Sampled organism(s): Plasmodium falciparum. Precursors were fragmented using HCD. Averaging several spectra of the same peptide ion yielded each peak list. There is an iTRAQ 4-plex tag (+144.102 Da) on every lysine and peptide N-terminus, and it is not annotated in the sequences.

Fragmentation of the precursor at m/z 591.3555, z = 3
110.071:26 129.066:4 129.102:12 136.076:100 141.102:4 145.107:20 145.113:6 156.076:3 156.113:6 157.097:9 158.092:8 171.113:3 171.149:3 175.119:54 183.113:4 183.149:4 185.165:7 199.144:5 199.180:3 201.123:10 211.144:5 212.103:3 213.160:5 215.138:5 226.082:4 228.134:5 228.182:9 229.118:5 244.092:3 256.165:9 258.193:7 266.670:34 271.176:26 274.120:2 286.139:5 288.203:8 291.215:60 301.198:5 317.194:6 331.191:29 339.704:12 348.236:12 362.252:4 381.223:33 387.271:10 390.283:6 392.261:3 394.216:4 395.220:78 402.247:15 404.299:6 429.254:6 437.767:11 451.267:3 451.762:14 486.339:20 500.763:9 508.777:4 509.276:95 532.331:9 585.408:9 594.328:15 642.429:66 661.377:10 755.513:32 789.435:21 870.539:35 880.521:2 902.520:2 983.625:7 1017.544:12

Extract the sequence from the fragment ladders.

The precursor has m/z 591.3555 and charge 3+, which gives a neutral mass of 1771.045 Da.

y ladder from the C-terminus, baseline water + proton = 19.018:
y1 175.119: +156.101 = R
y2 288.203: +113.084 = L/I
y3 387.271: +99.068 = V
y4 486.339: +99.068 = V
y5 585.408: +99.069 = V
y6 642.429: +57.021 = G
y7 755.513: +113.084 = L/I
y8 870.539: +115.026 = D
y9 983.625: +113.086 = L/I
From the final y ion to the whole peptide (MH+): 788.43 = a gap that this step does not resolve

Series: b; read from: N-terminus; start: a proton (1.007):
b2 532.331: +531.324 = a mass that would fit D + K(+144.10), after taking off the terminal +144.10
b3 661.377: +129.046 = E
b4 789.435: +128.058 = Q
b5 902.520: +113.085 = L/I
b6 1017.544: +115.024 = D

These steps get as far as [531.324 Da]EQLDLGVVVLR, leaving the gaps open. L = Leu or Ile.

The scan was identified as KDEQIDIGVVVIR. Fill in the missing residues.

[+144.1021]-K[+144.1021]D weighs 531.326, for the gap of 531.324.
The peptide's calculated mass is 1771.045 Da.

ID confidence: 99%
Peak annotations: 175.119 (y1+), 288.203 (y2+), 387.271 (y3+), 486.339 (y4+), 585.408 (y5+), 642.429 (y6+), 755.513 (y7+), 870.539 (y8+), 983.625 (y9+), 532.331 (b2+), 266.670 (b2++), 661.377 (b3+), 331.191 (b3++), 789.435 (b4+), 395.220 (b4++), 902.520 (b5+), 451.762 (b5++), 1017.544 (b6+), 509.276 (b6++), 594.328 (b8++), 158.092 (y1-NH3+), 271.176 (y2-NH3+), 500.763 (b6-NH3++), 129.102 (int(GV-CO)), 157.097 (int(GV)), 171.113 (int(IG)), 171.149 (int(VV-CO)), 185.165 (int(VI-CO)), 199.144 (int(VV)), 201.123 (int(ID-CO)), 213.160 (int(VI)), 229.118 (int(ID)), 256.165 (int(GVV)), 286.139 (int(DIG)), 145.107 (tag ion)